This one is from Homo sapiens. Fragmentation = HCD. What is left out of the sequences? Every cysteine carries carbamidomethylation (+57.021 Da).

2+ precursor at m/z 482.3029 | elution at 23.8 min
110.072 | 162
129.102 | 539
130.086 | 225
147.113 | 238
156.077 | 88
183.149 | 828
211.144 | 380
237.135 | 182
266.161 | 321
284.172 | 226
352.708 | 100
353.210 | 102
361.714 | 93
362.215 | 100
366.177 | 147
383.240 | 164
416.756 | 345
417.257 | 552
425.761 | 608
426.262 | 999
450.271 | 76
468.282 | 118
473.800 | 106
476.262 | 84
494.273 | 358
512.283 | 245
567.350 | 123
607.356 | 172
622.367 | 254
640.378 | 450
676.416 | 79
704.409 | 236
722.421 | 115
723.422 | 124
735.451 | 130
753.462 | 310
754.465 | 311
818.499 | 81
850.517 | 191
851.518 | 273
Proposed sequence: IPLKEVHK
How sure: secure
Elemental formula: C45H78N12O11; Cleavages seen: 7 of 7; Protein: Pleckstrin homology domain-containing family A member 1 (PLEKHA1, Q9HB21); Position in protein: 235-242; Species: Homo sapiens; Precursor neutral mass: 962.591 Da
Fragment assignments:
| m/z | ion |
|---|---|
| 183.149 | a2 |
| 425.761 | y7++ |
| 129.102 | y1-H2O |
| 640.378 | y5 |
| 211.144 | b2 |
| 494.273 | y4-H2O |
| 416.756 | y7-H2O++ |
| 266.161 | y2-H2O |
| 753.462 | y6 |
| 622.367 | y5-H2O |
| 512.283 | y4 |
| 147.113 | y1 |
| 704.409 | int. PLKEVH |
| 284.172 | y2 |
| 130.086 | y1-NH3 |
| 850.517 | y7 |
| 237.135 | int. VH |
| 383.240 | y3 |
| 110.072 | Imm-H |
| 366.177 | int. EVH |
| 735.451 | y6-H2O |
| 567.350 | int. PLKEV |
| 468.282 | int. PLKE |